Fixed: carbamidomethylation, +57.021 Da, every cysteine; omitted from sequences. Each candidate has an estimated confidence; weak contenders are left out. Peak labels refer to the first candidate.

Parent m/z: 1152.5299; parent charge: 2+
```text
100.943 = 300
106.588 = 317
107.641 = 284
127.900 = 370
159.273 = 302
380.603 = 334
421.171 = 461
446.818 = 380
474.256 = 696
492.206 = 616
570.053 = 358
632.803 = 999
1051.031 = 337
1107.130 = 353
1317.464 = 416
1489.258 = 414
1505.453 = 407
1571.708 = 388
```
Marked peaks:
474.256 → y4
1571.708 → y13
421.171 → b3 +YEQ
492.206 → b4 +A
What it could be:
1) YEQAIQCYTEAISLCPTEK | 60%
Neutral mass: 2303.045 Da

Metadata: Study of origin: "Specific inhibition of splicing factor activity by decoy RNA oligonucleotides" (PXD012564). The sample material stems from Homo sapiens. Sample conditions: strain: HEK293; material: nuclear extract; extract: biotinylated RNA oligonucleotide pull-down. Proteolytic enzyme: trypsin. The instrument used was Q Exactive. Peaks come from MaxQuant's processed lists, in which most multiply charged fragments are given as 1+.